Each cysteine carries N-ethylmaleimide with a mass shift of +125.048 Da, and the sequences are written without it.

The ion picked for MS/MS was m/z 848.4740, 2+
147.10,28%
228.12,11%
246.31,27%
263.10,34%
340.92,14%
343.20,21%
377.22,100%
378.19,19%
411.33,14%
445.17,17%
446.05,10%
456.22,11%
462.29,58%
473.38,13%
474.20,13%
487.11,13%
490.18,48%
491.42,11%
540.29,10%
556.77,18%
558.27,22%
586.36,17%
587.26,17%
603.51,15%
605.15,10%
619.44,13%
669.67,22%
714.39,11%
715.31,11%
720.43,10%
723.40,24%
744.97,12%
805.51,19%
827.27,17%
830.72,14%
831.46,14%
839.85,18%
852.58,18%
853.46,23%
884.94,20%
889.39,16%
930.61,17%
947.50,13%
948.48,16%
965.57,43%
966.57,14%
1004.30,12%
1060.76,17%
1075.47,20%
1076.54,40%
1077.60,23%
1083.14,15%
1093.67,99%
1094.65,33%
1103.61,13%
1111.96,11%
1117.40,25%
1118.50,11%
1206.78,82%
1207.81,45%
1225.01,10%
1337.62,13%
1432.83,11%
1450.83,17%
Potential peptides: {"FDNLIQLEHLNIVK": "secure"}
Calculated monoisotopic mass: 1694.9356 Da; Intensity explained: 53%; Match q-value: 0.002; Stretches of unproven order: F1-D2
Interpreted peaks: 147.10: y1 | 246.31: y2 | 473.38: y4 | 586.36: y5 | 723.40: y6 | 852.58: y7 | 965.57: y8 | 1093.67: y9 | 1206.78: y10 | 263.10: b2 | 377.22: b3 | 490.18: b4 | 1337.62: b11 | 1450.83: b12 | 228.12: y2-H2O | 714.39: b6-NH3 | 1432.83: b12-H2O | 462.29: a4 | 378.19: b3 isotope | 966.57: y8 isotope | 1094.65: y9 isotope | 1207.81: y10 isotope

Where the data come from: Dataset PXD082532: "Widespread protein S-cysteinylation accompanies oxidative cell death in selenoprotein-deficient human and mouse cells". The study's record names Homo sapiens and Mus musculus. Digest: trypsin. Instrument: Orbitrap Fusion Lumos; fragmentation: HCD. Low-resolution MS/MS; allow 0.5 m/z on fragment masses.